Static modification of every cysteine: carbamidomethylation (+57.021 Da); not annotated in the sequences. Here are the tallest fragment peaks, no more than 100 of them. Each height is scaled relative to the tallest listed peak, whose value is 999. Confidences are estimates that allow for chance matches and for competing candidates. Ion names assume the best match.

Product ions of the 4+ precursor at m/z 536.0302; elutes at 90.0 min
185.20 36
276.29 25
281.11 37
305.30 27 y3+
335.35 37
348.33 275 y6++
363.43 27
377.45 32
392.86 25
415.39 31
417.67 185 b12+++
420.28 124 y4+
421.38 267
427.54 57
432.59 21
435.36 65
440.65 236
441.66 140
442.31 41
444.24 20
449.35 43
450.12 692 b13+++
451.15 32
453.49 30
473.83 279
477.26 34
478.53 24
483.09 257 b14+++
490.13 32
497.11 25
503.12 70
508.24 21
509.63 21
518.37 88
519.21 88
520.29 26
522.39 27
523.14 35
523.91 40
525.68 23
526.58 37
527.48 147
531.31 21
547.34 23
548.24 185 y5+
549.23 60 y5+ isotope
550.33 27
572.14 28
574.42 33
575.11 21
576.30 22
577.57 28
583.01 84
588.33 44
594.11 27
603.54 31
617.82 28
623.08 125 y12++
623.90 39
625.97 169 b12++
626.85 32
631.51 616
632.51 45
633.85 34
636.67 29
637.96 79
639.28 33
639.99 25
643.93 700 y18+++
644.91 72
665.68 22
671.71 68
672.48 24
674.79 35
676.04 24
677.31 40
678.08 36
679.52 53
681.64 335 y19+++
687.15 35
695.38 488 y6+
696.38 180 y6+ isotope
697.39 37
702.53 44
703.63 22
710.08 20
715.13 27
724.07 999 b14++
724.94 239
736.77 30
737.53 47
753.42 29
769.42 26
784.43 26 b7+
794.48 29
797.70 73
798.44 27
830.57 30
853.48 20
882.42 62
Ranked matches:
* VLGHFN(+0.98)DIGKAPPVFQDASK (0.85)
Mass error: -1.7 ppm; Explained intensity: 50%; Backbone bonds with an ion: 10 of 19

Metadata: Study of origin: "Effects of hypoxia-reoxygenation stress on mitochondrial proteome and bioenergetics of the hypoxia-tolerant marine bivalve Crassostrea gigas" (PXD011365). Biological source: Magallana gigas. Digestion was done with trypsin. Fragment ions were generated by CID. Fragment masses are of low resolution, good to about 0.5 m/z.